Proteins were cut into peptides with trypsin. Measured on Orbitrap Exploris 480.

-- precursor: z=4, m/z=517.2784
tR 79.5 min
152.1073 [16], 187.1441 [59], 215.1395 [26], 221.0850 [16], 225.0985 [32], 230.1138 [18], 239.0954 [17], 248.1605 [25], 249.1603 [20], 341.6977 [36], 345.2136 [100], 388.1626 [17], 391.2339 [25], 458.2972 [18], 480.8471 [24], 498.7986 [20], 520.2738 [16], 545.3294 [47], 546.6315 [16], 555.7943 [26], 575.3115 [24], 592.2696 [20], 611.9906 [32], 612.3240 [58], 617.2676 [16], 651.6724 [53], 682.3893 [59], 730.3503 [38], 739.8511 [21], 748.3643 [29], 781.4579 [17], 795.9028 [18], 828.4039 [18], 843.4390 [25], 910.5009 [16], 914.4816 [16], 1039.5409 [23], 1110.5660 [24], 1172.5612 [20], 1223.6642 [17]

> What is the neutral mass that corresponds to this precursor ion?
It is 2065.084 Da, since (m/z − 1.00728) × 4 gives that value.

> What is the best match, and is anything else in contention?
1) LTQSHYILAEEVHSIPTK, probability 99%

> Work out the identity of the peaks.
y3 345.2136
y6 682.3893
a2 187.1441
y17(3+) 651.6724
y5 545.3294
b6 730.3503
y6(2+) 341.6977
int(SH) 225.0985
b2 215.1395
y10(2+) 555.7943
y7(2+) 391.2339
y2 248.1605
b7 843.4390
y15(3+) 575.3115
y9 1039.5409
y4 458.2972
int(TQ) 230.1138
b14-H2O(2+) 795.9028
y11 1223.6642
int(SHY) 388.1626
y7 781.4579
y9(2+) 520.2738
y8 910.5009